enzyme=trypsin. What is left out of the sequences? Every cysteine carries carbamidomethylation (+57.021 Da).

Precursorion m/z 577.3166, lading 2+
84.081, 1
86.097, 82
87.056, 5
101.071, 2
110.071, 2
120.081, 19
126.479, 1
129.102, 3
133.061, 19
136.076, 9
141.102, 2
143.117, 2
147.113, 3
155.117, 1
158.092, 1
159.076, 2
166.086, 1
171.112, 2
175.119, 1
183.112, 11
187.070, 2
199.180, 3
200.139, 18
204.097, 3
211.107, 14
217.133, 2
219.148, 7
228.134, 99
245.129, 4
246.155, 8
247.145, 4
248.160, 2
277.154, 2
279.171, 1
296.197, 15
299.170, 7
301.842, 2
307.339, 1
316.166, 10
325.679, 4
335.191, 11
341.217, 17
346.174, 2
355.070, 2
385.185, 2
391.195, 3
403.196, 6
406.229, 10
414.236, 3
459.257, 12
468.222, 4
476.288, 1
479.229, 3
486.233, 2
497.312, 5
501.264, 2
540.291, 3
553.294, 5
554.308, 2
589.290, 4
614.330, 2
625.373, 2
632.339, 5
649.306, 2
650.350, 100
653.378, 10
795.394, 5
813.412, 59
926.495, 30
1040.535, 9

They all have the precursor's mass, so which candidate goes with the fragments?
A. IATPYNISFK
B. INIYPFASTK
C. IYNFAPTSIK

INIYPFASTK, candidate B. For the b and y ions, the match counts are 2 for A, 13 for B and 4 for C.

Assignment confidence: 0.99
Fragment ions: 84.081 is imm. K-NH3, 86.097 is imm. L/I, 87.056 is imm. N, 120.081 is imm. F, 129.102 is y1-H2O, 136.076 is imm. Y, 147.113 is y1, 159.076 is internal AS, 200.139 is a2, 211.107 is b2-NH3, 217.133 is internal PF-CO, 228.134 is b2, 245.129 is internal PF, 248.160 is y2, 277.154 is y5 2+, 316.166 is internal PFA, 325.679 is y6 2+, 335.191 is y3, 341.217 is b3, 391.195 is internal NIY, 403.196 is internal PFAS, 406.229 is y4, 479.229 is internal YPFA, 553.294 is y5, 632.339 is y6-H2O, 650.350 is y6, 795.394 is y7-H2O, 813.412 is y7, 926.495 is y8, 1040.535 is y9